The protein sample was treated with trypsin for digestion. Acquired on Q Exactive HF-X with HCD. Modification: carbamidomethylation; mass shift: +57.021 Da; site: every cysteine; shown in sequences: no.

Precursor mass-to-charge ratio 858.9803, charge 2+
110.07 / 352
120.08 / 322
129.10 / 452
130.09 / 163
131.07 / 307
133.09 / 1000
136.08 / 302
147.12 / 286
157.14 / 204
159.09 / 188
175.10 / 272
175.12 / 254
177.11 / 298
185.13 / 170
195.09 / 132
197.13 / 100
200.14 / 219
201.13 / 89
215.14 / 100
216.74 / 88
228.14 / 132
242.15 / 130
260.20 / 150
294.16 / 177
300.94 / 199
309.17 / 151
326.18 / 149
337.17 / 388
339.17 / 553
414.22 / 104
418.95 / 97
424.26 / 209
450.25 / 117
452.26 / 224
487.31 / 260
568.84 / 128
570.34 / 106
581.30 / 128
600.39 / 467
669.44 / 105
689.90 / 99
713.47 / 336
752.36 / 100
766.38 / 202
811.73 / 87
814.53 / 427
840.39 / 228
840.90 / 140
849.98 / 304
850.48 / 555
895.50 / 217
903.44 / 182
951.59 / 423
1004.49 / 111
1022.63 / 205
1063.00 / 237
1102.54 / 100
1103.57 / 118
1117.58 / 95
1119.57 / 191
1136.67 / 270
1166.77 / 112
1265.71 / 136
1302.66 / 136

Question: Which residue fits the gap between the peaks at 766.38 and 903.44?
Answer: The spacing comes out at 137.06. That corresponds to histidine (H), residue mass 137.06.

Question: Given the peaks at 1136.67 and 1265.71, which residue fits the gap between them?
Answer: The step is 129.04; glutamate (E) has residue mass 129.04 and matches it.

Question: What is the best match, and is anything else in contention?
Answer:
- [-17.0265]-QLNLENAHTIIAQLR | 90%

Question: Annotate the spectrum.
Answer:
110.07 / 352 [Imm-H]
120.08 / 322 [n/a]
129.10 / 452 [n/a]
130.09 / 163 [n/a]
131.07 / 307 [n/a]
133.09 / 1000 [n/a]
136.08 / 302 [n/a]
147.12 / 286 [n/a]
157.14 / 204 [n/a]
159.09 / 188 [n/a]
175.10 / 272 [n/a]
175.12 / 254 [y1]
177.11 / 298 [n/a]
185.13 / 170 [n/a]
195.09 / 132 [n/a]
197.13 / 100 [a2]
200.14 / 219 [n/a]
201.13 / 89 [n/a]
215.14 / 100 [n/a]
216.74 / 88 [n/a]
228.14 / 132 [n/a]
242.15 / 130 [n/a]
260.20 / 150 [n/a]
294.16 / 177 [n/a]
300.94 / 199 [n/a]
309.17 / 151 [n/a]
326.18 / 149 [n/a]
337.17 / 388 [n/a]
339.17 / 553 [b3]
414.22 / 104 [n/a]
418.95 / 97 [n/a]
424.26 / 209 [a4]
450.25 / 117 [n/a]
452.26 / 224 [b4]
487.31 / 260 [y4]
568.84 / 128 [y10++]
570.34 / 106 [n/a]
581.30 / 128 [b5]
600.39 / 467 [y5]
669.44 / 105 [n/a]
689.90 / 99 [y12++]
713.47 / 336 [y6]
752.36 / 100 [n/a]
766.38 / 202 [b7]
811.73 / 87 [n/a]
814.53 / 427 [y7]
840.39 / 228 [n/a]
840.90 / 140 [n/a]
849.98 / 304 [parent-H2O++]
850.48 / 555 [parent-NH3++]
895.50 / 217 [n/a]
903.44 / 182 [b8]
951.59 / 423 [y8]
1004.49 / 111 [b9]
1022.63 / 205 [y9]
1063.00 / 237 [n/a]
1102.54 / 100 [n/a]
1103.57 / 118 [n/a]
1117.58 / 95 [b10]
1119.57 / 191 [n/a]
1136.67 / 270 [y10]
1166.77 / 112 [n/a]
1265.71 / 136 [y11]
1302.66 / 136 [n/a]

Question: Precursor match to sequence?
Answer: A theoretical m/z of 858.9732 puts the error at +8.3 ppm.

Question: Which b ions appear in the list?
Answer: b3, b4, b5, b7, b8, b9 and b10.

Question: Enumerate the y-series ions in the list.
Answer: y1, y4, y5, y6, y7, y8, y9, y10, y11 and y12.

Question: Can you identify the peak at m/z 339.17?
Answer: At m/z 339.17 the ion is b3, which denotes the first 3 residues (QLN), charge 1+.